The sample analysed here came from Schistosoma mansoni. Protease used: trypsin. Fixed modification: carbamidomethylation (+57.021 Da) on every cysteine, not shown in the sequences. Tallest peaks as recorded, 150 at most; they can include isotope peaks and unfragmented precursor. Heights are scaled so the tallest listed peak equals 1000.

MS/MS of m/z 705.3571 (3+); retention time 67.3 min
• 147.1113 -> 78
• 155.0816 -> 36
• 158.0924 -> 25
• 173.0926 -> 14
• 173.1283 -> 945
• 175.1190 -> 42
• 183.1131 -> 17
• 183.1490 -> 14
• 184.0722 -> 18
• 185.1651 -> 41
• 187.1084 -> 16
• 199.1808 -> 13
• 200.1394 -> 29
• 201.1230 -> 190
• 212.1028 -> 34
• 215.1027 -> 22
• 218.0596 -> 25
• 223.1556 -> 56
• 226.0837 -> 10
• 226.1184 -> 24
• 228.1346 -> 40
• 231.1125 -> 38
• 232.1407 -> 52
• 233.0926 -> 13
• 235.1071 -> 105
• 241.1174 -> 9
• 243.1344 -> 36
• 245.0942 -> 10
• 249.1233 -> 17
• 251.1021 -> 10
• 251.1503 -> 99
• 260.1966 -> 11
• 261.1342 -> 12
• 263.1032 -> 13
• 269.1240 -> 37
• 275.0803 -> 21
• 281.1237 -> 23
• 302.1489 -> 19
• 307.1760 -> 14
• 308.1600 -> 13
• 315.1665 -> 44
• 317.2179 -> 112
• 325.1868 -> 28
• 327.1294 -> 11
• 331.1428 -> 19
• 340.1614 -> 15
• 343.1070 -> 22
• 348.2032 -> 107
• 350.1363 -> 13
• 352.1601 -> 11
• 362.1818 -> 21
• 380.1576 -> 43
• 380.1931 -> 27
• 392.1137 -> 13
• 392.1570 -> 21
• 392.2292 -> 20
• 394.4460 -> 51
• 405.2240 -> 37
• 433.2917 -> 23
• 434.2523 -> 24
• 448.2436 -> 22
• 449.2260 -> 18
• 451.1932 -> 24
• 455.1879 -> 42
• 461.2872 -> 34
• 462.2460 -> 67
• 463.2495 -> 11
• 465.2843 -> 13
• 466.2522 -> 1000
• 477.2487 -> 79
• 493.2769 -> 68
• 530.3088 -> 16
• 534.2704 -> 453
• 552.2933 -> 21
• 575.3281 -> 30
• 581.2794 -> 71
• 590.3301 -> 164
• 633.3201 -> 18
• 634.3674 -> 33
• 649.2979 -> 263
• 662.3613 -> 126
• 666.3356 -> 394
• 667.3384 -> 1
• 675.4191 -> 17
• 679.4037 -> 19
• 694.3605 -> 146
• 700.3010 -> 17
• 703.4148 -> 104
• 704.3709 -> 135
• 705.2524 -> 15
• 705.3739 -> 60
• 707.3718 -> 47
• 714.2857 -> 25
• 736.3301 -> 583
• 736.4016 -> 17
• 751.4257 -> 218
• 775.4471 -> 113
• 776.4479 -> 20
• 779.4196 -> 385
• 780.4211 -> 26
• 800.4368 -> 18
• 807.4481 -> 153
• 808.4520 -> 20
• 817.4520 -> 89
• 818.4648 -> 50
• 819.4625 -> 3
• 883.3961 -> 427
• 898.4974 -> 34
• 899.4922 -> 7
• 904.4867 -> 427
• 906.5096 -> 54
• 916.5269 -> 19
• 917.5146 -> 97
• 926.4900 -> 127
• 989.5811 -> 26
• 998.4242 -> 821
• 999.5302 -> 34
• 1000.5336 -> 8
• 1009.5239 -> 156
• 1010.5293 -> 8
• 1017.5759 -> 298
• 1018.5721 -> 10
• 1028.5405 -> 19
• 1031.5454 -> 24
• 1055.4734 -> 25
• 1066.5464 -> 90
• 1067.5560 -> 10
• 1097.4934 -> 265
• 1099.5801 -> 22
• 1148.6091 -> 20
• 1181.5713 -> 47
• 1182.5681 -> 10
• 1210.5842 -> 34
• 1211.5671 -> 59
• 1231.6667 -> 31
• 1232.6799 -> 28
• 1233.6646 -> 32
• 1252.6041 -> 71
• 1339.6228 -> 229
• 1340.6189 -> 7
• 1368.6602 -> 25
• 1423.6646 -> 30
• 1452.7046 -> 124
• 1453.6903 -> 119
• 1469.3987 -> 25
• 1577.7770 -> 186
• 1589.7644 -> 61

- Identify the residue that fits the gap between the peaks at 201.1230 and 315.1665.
  A gap of 114.0435 fits asparagine (N), residue mass 114.0429.

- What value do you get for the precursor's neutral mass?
  2113.049 Da = 3 × (m/z − 1.00728).

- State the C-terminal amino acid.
  Lysine, written K.

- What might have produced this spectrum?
  SLNPLHIEIVDFSDGCGLK (99%)

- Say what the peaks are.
  y1 (147.1113), a2 (173.1283), b2-H2O (183.1131), internal-VD-CO (187.1084), internal-LN-CO (200.1394), b2 (201.1230), internal-NP (212.1028), internal-VD (215.1027), internal-GC (218.0596), internal-LH-CO (223.1556), internal-LN (228.1346), internal-FS (235.1071), internal-IE (243.1344), internal-LH (251.1503), y2 (260.1966), internal-DF (263.1032), internal-GCG (275.0803), b3 (315.1665), y3 (317.2179), internal-LNP (325.1868), internal-CGL (331.1428), internal-PLH (348.2032), internal-DFS (350.1363), internal-HIE-H2O (362.1818), internal-HIE (380.1931), internal-PLHI (461.2872), internal-NPLH (462.2460), internal-NPLH M+1 (463.2495), y4 (477.2487), internal-LHIE (493.2769), y5 (534.2704), internal-PLHIE (590.3301), a6 (634.3674), y6 (649.2979), b6 (662.3613), internal-PLHIEI (703.4148), y7 (736.3301), b7 (775.4471), b7 M+1 (776.4479), y8 (883.3961), b8 (904.4867), a9 (989.5811), y9 (998.4242), b9 (1017.5759), b9 M+1 (1018.5721), y10 (1097.4934), y11 (1210.5842), b11 (1231.6667), b11 M+1 (1232.6799), y12 (1339.6228), y12 M+1 (1340.6189), y13 (1452.7046), y14 (1589.7644)